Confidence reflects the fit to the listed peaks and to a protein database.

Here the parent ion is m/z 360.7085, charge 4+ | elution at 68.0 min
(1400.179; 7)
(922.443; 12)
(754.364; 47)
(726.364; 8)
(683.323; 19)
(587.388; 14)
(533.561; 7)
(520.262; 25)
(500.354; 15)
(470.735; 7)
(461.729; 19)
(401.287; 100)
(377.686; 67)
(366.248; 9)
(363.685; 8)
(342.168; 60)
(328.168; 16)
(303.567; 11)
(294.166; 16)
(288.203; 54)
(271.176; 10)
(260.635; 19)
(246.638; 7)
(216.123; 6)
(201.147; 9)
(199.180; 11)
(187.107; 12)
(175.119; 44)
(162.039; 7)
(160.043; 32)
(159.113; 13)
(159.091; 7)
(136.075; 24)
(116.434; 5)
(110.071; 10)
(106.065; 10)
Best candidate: RHPEYAVSVLLR (99%)
Modified residues: none | Chemical formula: C65H106N20O17 | Calculated monoisotopic mass: 1438.8045 Da | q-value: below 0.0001 | Species: Bos taurus | Neutral mass: 1438.805 Da
Matched peaks:
m/z 110.07: Imm-H
m/z 136.08: Imm-Y
m/z 175.12: y1+
m/z 187.11: b3-H2O++
m/z 201.15: y3++
m/z 260.64: b4++
m/z 271.18: y2-NH3+
m/z 288.20: y2+
m/z 294.17: b2+
m/z 342.17: b5++
m/z 377.69: b6++
m/z 401.29: y3+
m/z 461.73: b8-H2O++
m/z 470.74: b8++
m/z 500.35: y4+
m/z 520.26: b4+
m/z 587.39: y5+
m/z 683.32: b5+
m/z 726.36: a6+
m/z 754.36: b6+
m/z 922.44: b8-H2O+

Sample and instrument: The material is from Bos taurus. Conditions of this sample: strain: German Holstein; material: kidney cortex and medulla; medium: total mixed ration, 15% crude protein. Digestion protease: trypsin. MS used: Q Exactive HF.